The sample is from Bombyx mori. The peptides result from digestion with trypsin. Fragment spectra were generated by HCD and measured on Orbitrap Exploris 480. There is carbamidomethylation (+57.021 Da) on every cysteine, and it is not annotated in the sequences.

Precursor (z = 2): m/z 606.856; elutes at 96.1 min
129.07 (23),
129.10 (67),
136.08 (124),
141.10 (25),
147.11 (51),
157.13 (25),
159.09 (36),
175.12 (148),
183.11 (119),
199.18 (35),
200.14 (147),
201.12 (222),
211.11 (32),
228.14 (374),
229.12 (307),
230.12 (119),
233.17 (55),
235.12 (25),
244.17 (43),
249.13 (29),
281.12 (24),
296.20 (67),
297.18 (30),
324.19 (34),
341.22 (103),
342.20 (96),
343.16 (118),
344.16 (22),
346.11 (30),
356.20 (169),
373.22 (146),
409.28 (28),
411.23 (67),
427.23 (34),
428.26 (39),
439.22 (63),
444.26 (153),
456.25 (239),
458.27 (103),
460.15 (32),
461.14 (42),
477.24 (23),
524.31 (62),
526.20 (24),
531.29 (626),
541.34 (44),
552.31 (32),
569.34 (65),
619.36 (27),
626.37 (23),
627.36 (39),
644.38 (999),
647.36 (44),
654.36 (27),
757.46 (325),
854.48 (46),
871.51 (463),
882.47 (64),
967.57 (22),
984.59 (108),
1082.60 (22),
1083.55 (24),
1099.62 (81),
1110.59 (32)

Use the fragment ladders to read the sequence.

Precursor record: m/z 606.856 | charge 2+ | neutral mass 1211.697 Da.

Here is the y series, read from the C-terminus and starting from water plus a proton (19.018):
y1 175.12: +156.10 = R
y3 373.22: +198.10 = a gap consistent with P + T
y4 444.26: +71.04 = A
y5 531.29: +87.03 = S
y6 644.38: +113.09 = L/I
y7 757.46: +113.08 = L/I
y8 871.51: +114.05 = N
y9 984.59: +113.08 = L/I
y10 1099.62: +115.03 = D
What is left from the last y ion to MH+: 113.08 = L/I

The b-ion series, read from the N-terminus, with a start of 1.007 (one proton):
b2 229.12: +228.11 = a gap consistent with D + L/I, or E + V, or M + P
b3 342.20: +113.08 = L/I
b4 456.25: +114.05 = N
b5 569.34: +113.09 = L/I

Combined: LDLNLLSA<gap 198.10>R. These steps give only the mass of each gap. Each L may be isoleucine.

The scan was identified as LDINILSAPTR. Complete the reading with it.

198.10: PT, 198.100 by calculation
Peptide mass: 1211.687 Da (calculated).

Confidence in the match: almost certain
Interpreted peaks: y1 at 175.12 | int(IN-CO) at 200.14 | a2 at 201.12 | b2-H2O at 211.11 | int(IN) at 228.14 | b2 at 229.12 | b3-H2O at 324.19 | int(INI) at 341.22 | b3 at 342.20 | int(DIN) at 343.16 | y3-NH3 at 356.20 | y3 at 373.22 | y4-NH3 at 427.23 | a4 at 428.26 | b4-NH3 at 439.22 | y4 at 444.26 | b4 at 456.25 | y5 at 531.29 | a5 at 541.34 | b5 at 569.34 | y6-H2O at 626.37 | y6 at 644.38 | y7 at 757.46 | y8-NH3 at 854.48 | y8 at 871.51 | y9-NH3 at 967.57 | y9 at 984.59 | y10-NH3 at 1082.60 | y10 at 1099.62